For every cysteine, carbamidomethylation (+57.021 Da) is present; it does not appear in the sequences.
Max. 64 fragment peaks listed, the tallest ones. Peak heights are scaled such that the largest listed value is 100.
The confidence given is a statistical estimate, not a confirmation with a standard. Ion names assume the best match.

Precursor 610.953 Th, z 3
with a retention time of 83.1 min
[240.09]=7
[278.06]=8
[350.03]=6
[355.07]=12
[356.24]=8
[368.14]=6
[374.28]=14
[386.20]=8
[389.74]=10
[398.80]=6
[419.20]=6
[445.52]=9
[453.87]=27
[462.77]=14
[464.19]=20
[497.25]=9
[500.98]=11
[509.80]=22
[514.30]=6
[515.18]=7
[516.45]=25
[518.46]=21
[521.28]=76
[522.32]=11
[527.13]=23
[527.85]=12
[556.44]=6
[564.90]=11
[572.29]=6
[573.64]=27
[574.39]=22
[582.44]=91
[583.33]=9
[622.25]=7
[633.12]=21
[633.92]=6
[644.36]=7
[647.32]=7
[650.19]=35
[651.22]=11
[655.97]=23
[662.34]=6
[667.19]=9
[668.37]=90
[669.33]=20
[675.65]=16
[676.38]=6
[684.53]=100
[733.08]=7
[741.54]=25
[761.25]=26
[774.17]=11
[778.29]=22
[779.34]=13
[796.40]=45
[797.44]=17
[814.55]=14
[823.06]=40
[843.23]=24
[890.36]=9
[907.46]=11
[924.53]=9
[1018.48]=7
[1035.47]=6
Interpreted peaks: 374.28 -> y3, 521.28 -> y4, 668.37 -> y5, 796.40 -> y6, 398.80 -> y6^2+, 924.53 -> y7, 462.77 -> y7^2+, 527.13 -> y8^2+, 684.53 -> y10^2+, 741.54 -> y11^2+, 823.06 -> y12^2+, 350.03 -> b3, 464.19 -> b4, 650.19 -> b5, 778.29 -> b6, 582.44 -> b9^2+, 655.97 -> b10^2+, 761.25 -> b6-17, 622.25 -> a5, 518.46 -> b8^2+ or y8-18^2+, 907.46 -> y7-17 or b7, 522.32 -> y4 isotope, 651.22 -> b5 isotope, 669.33 -> y5 isotope, 797.44 -> y6 isotope
Top hit: GEYNWQEQQFFQVK [99%]
Explained intensity: 63%
Cleavages seen: 10 of 13
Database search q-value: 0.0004
Order not shown by the fragments: G1-E2, Q12-K14

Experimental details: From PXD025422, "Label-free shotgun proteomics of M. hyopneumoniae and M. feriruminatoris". Species listed for the study: Mesomycoplasma hyopneumoniae 232 and Mycoplasma feriruminatoris. Conditions of this sample: strain: 232; material: cells; medium: Hayflick medium without glucose with 0.5% sodium pyruvate; time: 48 h growth. Protease for the digest: trypsin. Data were collected with CID fragmentation on LTQ Orbitrap Velos. Fragment m/z values are accurate only to about 0.5.